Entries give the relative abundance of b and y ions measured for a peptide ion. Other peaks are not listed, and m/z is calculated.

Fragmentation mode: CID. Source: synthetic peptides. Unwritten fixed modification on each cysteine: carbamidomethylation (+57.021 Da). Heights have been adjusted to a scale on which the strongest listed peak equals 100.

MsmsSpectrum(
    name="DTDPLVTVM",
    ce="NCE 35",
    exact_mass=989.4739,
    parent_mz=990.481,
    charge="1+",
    mz=[542.2457, 641.3141, 659.3796, 742.3618, 841.4302],
    I=[2, 47, 7, 26, 100],
    label=["b5", "b6", "y6", "b7", "b8"]
)

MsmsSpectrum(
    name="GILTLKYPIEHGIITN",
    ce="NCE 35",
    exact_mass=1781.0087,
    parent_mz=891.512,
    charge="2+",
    mz=[284.1969, 385.2445, 448.7455, 498.3286, 517.2980, 626.4236, 633.3663, 642.8510, 654.3569, 661.8770, 699.3930, 718.4190, 749.9169, 774.9611, 783.3995, 789.4869, 806.4589, 825.4849, 863.0009, 993.5364, 999.6237, 1128.6664, 1156.5997, 1265.7252, 1284.6947, 1322.7467, 1397.7787, 1435.8308, 1498.8264],
    I=[4, 12, 4, 14, 2, 6, 20, 2, 32, 30, 6, 80, 6, 100, 8, 62, 14, 68, 2, 58, 10, 40, 60, 22, 24, 4, 6, 8, 4],
    label=["b3", "b4", "y8^2+", "b5", "y5", "b6", "b11^2+", "y11^2+", "y6", "b12^2+", "y12^2+", "b13^2+", "y13^2+", "b14^2+", "y7", "b7", "y14^2+", "b15^2+", "y15^2+", "y9", "b9", "b10", "y10", "b11", "y11", "b12", "y12", "b13", "y13"]
)

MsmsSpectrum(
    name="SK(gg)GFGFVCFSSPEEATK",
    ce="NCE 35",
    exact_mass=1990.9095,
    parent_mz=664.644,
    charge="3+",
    mz=[248.1605, 296.1479, 319.1976, 330.1772, 337.6714, 369.6821, 381.1874, 387.1987, 419.2163, 424.7034, 448.2402, 498.2376, 499.2317, 534.2671, 572.7659, 577.2828, 578.2530, 591.2885, 616.2819, 627.7872, 674.3356, 701.3214, 708.3243, 729.8321, 738.3569, 761.3676, 772.8456, 803.3663, 831.8771, 837.4254, 848.3996, 872.8854, 923.4092, 995.4680, 997.4560, 1144.5244, 1155.4987, 1231.5564, 1318.5885],
    I=[5, 2, 7, 4, 15, 2, 10, 4, 19, 4, 6, 19, 38, 13, 79, 8, 90, 9, 35, 38, 86, 4, 4, 9, 41, 84, 6, 9, 12, 71, 100, 15, 17, 52, 28, 6, 14, 5, 2],
    label=["y2", "b5^2+", "y3", "b2", "y6^2+", "b6^2+", "y7^2+", "b3", "b7^2+", "y8^2+", "y4", "y9^2+", "b8^2+", "b4", "b9^2+", "y5", "y10^2+", "b5", "b10^2+", "y11^2+", "y6", "y12^2+", "b12^2+", "y13^2+", "b6", "y7", "b13^2+", "y14^2+", "y15^2+", "b7", "y8", "b15^2+", "b16^2+", "y9", "b8", "b9", "y10", "b10", "b11"]
)

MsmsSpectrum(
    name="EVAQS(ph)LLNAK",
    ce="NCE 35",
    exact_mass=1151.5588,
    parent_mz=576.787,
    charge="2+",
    mz=[218.1499, 229.1183, 279.6841, 300.1554, 332.1928, 363.1833, 427.2126, 428.2140, 445.2769, 462.7311, 512.2654, 558.3610, 595.2123, 708.2964, 725.3593, 821.3804, 853.4179, 924.4550, 935.4234, 1006.4605, 1023.5234],
    I=[23, 15, 1, 7, 100, 1, 59, 28, 62, 100, 12, 22, 4, 9, 93, 9, 8, 46, 8, 5, 2],
    label=["y2", "b2", "y5^2+", "b3", "y3", "y6^2+", "y7^2+", "b4", "y4", "y8^2+", "y9^2+", "y5", "b5", "b6", "y6", "b7", "y7", "y8", "b8", "b9", "y9"]
)

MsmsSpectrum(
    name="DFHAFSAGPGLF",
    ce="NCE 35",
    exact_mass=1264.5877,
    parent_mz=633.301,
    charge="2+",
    mz=[279.1703, 433.2445, 471.1987, 490.2660, 494.2196, 550.7616, 561.3031, 575.7877, 618.2671, 648.3351, 705.2991, 776.3362, 795.4036, 833.3577, 866.4407, 987.4319, 1100.5160],
    I=[1, 7, 2, 10, 8, 100, 4, 3, 8, 6, 4, 7, 1, 9, 1, 9, 5],
    label=["y2", "y4", "b4", "y5", "b10^2+", "b11^2+", "y6", "y11^2+", "b5", "y7", "b6", "b7", "y8", "b8", "y9", "b10", "b11"]
)

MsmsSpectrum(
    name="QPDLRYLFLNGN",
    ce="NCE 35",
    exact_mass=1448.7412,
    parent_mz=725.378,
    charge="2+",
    mz=[226.1186, 304.1252, 387.2007, 417.2092, 498.7667, 517.2769, 555.3087, 564.2776, 573.8190, 610.3307, 612.8222, 630.8404, 659.3511, 661.3486, 677.3617, 773.3940, 840.4250, 886.4781, 996.5261, 1033.5465, 1109.6102, 1146.6306, 1317.6949],
    I=[3, 26, 4, 42, 3, 3, 3, 100, 3, 13, 6, 3, 22, 23, 9, 3, 13, 10, 9, 19, 10, 17, 3],
    label=["b2", "y3", "b6^2+", "y4", "y8^2+", "b8^2+", "y9^2+", "y5", "b9^2+", "b5", "y10^2+", "b10^2+", "b11^2+", "y11^2+", "y6", "b6", "y7", "b7", "y8", "b8", "y9", "b9", "b11"]
)

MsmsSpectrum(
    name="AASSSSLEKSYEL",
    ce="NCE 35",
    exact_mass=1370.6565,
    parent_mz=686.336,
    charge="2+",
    mz=[230.1135, 261.1445, 404.1776, 424.2078, 431.2193, 441.2344, 474.7353, 484.7504, 491.2096, 511.2399, 528.2664, 556.2669, 571.7824, 604.2937, 615.2985, 620.7882, 639.3348, 650.8170, 733.3363, 768.3774, 861.4312, 881.4615, 948.4633, 968.4935, 1055.5255, 1111.5266, 1142.5576, 1229.5896, 1240.5692],
    I=[1, 4, 2, 3, 4, 2, 2, 5, 3, 5, 4, 8, 5, 9, 12, 100, 14, 14, 7, 13, 10, 7, 10, 12, 5, 37, 10, 2, 9],
    label=["b3", "y2", "b5", "y3", "b9^2+", "y7^2+", "b10^2+", "y8^2+", "b6", "y4", "y9^2+", "b11^2+", "y10^2+", "b7", "y11^2+", "b12^2+", "y5", "y12^2+", "b8", "y6", "b9", "y7", "b10", "y8", "y9", "b11", "y10", "y11", "b12"]
)